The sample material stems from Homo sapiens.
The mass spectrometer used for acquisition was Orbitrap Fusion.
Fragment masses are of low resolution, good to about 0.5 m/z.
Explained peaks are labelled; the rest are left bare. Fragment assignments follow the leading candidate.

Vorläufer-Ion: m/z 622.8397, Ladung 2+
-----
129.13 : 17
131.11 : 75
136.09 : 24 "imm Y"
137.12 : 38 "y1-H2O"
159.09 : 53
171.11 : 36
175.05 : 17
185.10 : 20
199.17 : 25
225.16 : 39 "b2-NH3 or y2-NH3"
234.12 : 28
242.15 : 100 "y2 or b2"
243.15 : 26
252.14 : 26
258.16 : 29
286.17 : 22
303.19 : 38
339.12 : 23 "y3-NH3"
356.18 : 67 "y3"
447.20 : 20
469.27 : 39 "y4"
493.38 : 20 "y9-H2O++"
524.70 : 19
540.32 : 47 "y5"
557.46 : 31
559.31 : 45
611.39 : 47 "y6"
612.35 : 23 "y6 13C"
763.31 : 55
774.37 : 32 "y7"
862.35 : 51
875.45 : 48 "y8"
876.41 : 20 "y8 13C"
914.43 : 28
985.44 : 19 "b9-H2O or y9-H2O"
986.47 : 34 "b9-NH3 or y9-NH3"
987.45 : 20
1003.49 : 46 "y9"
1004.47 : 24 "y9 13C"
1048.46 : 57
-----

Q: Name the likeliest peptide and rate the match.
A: LQQTYAALNSK[Label:13C(6)15N(2)]
ID confidence: 0.99

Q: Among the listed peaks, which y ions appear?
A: y3, y4, y5, y6, y7, y8 and y9.

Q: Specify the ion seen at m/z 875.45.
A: Ion: y8. m/z: 875.45. Corresponds to the last 8 residues (TYAALNSK), charge 1+.